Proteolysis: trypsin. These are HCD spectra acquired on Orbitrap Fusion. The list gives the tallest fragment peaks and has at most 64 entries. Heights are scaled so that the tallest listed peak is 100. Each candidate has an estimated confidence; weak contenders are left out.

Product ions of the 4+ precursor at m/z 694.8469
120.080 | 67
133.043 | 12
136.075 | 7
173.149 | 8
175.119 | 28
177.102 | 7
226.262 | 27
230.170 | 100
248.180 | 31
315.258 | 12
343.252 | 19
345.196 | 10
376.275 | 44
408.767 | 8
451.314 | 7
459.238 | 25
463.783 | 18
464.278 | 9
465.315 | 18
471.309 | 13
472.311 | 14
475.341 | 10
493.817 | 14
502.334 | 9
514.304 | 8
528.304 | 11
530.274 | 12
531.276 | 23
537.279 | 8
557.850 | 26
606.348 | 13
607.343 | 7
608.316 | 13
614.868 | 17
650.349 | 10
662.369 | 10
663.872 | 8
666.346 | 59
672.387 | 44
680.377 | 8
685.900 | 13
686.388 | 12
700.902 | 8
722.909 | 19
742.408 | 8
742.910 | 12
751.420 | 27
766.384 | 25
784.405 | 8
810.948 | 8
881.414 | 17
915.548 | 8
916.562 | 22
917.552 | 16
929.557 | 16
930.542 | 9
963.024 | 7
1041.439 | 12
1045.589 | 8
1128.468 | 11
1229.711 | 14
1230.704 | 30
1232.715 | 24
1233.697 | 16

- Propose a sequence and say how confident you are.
  * (+229.16)-K(+229.16)QTLGQNDTGFSC(+57.02)DGTANTFR (confidence 99%)

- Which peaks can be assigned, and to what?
  230.170 = whole tag, 120.080 = immonium F, 672.387 = b8²⁺, 175.119 = y1, 751.420 = b10²⁺, 557.850 = b6²⁺, 766.384 = y7, 722.909 = b9²⁺, 465.315 = b4²⁺, 881.414 = y8, 614.868 = b7²⁺, 493.817 = b5²⁺, 608.316 = y5, 1041.439 = y9, 133.043 = immonium C(cam), 742.910 = b10-NH3²⁺, 1128.468 = y10, 742.408 = b10-H2O²⁺, 537.279 = y4, 408.767 = b3²⁺, 663.872 = b8-NH3²⁺

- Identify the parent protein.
  BTB/POZ domain-containing protein 1 (BTBD1, Q9H0C5), residues 388 to 408.

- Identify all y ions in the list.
  y1, y4, y5, y7, y8, y9 and y10.